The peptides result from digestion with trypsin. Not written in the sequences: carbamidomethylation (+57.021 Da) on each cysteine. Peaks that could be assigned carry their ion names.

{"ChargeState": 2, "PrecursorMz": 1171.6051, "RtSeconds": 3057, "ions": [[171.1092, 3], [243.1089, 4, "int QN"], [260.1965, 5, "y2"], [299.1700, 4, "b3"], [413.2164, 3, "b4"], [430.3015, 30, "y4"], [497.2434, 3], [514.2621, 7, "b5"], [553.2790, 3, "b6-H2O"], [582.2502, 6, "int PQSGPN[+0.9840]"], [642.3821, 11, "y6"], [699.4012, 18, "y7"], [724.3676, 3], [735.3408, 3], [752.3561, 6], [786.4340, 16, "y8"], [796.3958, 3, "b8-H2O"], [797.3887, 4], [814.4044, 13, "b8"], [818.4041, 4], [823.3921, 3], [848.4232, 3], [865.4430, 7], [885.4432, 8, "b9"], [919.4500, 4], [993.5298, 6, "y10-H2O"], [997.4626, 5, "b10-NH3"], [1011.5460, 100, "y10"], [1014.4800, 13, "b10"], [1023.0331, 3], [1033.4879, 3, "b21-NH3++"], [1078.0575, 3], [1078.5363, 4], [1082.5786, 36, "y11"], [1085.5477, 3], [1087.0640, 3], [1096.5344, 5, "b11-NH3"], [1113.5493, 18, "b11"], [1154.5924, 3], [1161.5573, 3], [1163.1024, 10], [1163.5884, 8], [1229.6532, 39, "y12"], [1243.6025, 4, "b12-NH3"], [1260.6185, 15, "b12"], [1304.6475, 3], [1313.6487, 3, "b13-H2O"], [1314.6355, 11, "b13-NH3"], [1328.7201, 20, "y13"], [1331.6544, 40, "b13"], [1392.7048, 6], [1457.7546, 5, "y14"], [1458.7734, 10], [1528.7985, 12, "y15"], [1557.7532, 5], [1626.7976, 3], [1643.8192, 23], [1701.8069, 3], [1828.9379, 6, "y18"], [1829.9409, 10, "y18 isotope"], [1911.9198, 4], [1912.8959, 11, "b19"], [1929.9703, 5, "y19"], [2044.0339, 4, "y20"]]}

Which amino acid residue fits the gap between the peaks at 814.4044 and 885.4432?
The difference is 71.0388, which corresponds to alanine (A), residue mass 71.0371.

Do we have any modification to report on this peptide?
Yes. On the peptide: deamidation on N19.

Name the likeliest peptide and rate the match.
GLQNTGKDAEVFAPQSGPN[+0.9840]GLIK
Conf.: confident, 99%
Lower-ranked matches: n/a

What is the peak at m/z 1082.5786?
The peak at m/z 1082.5786 comes from y11, that is, the last 11 residues (APQSGPNGLIK), charge 1+.

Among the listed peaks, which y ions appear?
y2, y4, y6, y7, y8, y10, y11, y12, y13, y14, y15, y18, y19 and y20.

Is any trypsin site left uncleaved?
Uncut after K7; total 1.

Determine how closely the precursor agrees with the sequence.
Calculated m/z 1171.6030 implies an error of +1.8 ppm.